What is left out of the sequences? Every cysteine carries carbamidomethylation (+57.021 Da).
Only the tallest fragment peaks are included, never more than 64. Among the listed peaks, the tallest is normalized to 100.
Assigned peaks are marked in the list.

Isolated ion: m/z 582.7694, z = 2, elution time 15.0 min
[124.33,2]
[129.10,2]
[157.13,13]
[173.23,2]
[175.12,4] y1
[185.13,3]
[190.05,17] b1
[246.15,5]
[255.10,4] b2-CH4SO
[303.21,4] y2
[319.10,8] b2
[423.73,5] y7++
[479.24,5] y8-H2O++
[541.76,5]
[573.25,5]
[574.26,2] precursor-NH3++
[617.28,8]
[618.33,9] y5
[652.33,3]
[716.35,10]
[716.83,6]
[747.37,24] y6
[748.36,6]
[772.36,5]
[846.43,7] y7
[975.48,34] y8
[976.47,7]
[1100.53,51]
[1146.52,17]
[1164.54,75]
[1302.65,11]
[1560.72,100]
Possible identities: {"[Acetyl]-M[Oxidation]EVESNNKR": "99%"}
Modified residues: acetylation on the N-terminus and oxidation on M1
Molecular formula: C45H77N15O19S
Monoisotopic mass: 1163.5241 Da
Backbone bonds with an ion: 6 of 8
Organism: Drosophila melanogaster
Measured neutral mass: 1163.524 Da
Stretches of unproven order: S5-N7

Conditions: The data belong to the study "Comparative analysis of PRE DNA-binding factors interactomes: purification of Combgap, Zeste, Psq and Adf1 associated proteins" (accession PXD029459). Species of origin: Drosophila melanogaster. Sample details: strain: S2 cells; material: nuclear extract; extract: immunoprecipitation eluate. The digestion used trypsin. Source instrument: Orbitrap Fusion Lumos.